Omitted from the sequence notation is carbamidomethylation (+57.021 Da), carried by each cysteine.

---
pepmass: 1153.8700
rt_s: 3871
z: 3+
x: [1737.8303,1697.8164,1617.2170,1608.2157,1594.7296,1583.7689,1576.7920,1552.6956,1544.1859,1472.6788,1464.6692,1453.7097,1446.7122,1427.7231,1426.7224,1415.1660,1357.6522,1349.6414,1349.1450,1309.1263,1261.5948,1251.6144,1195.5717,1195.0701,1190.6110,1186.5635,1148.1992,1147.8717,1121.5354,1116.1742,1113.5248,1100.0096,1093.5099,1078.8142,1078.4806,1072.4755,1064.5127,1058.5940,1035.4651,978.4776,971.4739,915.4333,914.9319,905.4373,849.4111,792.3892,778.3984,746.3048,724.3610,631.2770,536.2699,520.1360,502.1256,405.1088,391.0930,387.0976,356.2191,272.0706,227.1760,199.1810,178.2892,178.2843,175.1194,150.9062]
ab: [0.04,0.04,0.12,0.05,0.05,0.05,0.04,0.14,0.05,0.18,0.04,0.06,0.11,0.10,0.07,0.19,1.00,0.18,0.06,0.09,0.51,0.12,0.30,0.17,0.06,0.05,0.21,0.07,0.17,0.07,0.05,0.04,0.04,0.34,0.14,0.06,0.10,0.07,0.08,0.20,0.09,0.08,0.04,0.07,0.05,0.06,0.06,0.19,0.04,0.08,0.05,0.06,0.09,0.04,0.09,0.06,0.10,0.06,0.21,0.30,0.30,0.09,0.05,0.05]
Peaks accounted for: 175.1194 is y1+; 536.2699 is y4+; 778.3984 is y6+; 978.4776 is y8+; 1093.5099 is y9+; 1261.5948 is y11+; 1446.7122 is y13+; 1583.7689 is y14+; 792.3892 is y14++; 1697.8164 is y15+; 849.4111 is y15++; 914.9319 is y16++; 971.4739 is y17++; 1064.5127 is y18++; 1121.5354 is y19++; 1195.0701 is y20++; 1251.6144 is y21++; 1309.1263 is y22++; 1357.6522 is y23++; 1415.1660 is y24++; 1472.6788 is y25++; 1552.6956 is y26++; 1035.4651 is y26+++; 1617.2170 is y27++; 1078.4806 is y27+++; 1116.1742 is y28+++; 227.1760 is b2+; 356.2191 is b3+; 631.2770 is b5+; 746.3048 is b6+; 1100.0096 is b18++; 1186.5635 is y20-NH3++; 1349.1450 is y23-NH3++; 1544.1859 is y26-NH3++; 1608.2157 is y27-H2O++; 199.1810 is a2+; 1147.8717 is precursor-H2O+++; 1148.1992 is precursor-NH3+++; 387.0976 is int ECD-H2O; 391.0930 is int CDD; 405.1088 is int ECD; 520.1360 is int ECDD; 915.4333 is y16++ isotope; 1078.8142 is y27+++ isotope; 1195.5717 is y20++ isotope
Candidates:
* LLECDDPDLFNWLMNHGKPADAELEMMVR - very high, 99%
Mods: only the fixed ones | Chemical formula: C150H231N39O47S4 | Theoretical neutral mass: 3458.5767 Da | Mass error: +3.3 ppm | Share of listed intensity explained: 81% | Bond coverage: 22 of 28 | Species: Escherichia coli

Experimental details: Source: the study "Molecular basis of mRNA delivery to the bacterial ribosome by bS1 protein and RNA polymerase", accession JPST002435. The sample material stems from Escherichia coli. Sample conditions: fraction: peptide SEC fraction 6. Proteins were digested with trypsin. Run on Orbitrap Fusion Lumos, fragmented with HCD.